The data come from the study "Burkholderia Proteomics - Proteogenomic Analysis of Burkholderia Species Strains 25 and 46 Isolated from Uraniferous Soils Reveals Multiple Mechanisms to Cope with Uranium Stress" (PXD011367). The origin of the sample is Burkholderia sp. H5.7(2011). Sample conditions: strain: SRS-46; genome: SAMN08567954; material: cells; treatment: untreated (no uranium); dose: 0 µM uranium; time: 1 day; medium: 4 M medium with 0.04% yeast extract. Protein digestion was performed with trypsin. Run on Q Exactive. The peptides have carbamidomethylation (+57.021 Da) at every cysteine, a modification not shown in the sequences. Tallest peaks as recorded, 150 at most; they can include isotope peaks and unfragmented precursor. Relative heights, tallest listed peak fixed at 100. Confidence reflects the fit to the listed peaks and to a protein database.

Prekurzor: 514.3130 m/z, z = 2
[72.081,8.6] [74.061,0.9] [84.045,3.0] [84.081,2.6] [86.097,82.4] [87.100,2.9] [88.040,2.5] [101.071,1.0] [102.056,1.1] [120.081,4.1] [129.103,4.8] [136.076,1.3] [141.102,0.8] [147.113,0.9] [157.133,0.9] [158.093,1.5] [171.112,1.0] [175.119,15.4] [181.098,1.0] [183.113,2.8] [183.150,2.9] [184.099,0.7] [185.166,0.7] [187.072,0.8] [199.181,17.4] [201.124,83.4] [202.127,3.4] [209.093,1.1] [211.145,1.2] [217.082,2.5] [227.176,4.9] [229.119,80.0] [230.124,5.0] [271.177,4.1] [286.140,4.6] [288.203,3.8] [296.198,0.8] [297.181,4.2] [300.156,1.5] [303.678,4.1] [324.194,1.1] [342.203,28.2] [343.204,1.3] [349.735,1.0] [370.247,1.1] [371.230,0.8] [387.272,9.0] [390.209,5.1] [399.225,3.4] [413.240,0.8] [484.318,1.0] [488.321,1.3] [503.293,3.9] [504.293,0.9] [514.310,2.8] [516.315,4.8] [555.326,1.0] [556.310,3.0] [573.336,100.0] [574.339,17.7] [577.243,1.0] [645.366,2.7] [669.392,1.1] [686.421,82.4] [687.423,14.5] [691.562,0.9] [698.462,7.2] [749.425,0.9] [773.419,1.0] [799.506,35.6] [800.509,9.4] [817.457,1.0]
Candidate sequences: {"DLLIGEVIR": "secure"}
PTMs: none | Formula: C46H82N12O14 | Theoretical neutral mass: 1026.6073 Da | Error: +4.0 ppm | Intensity explained: 90% | Order not fixed by the main ion series: D1-L2
Assigned peaks:
  72.081 immonium V
  84.045 immonium E-18
  86.097 immonium L/I
  87.100 immonium L/I+i
  88.040 a_1
  102.056 immonium E
  158.093 y_1-17
  171.112 IG internal
  175.119 y_1
  187.072 GE internal
  199.181 LL-28 internal
  201.124 a_2
  202.127 a_2+i
  227.176 LL internal
  229.119 b_2
  230.124 b_2+i
  271.177 y_2-17
  286.140 GEV internal
  288.203 y_2
  300.156 IGE internal
  324.194 b_3-18
  342.203 b_3
  343.204 b_3+i
  370.247 y_3-17
  387.272 y_3
  399.225 IGEV internal
  413.240 LIGE internal
  514.310 parent(2+)
  516.315 y_4
  555.326 y_5-18
  556.310 y_5-17
  573.336 y_5
  574.339 y_5+i
  669.392 y_6-17
  686.421 y_6
  687.423 y_6+i
  799.506 y_7
  800.509 y_7+i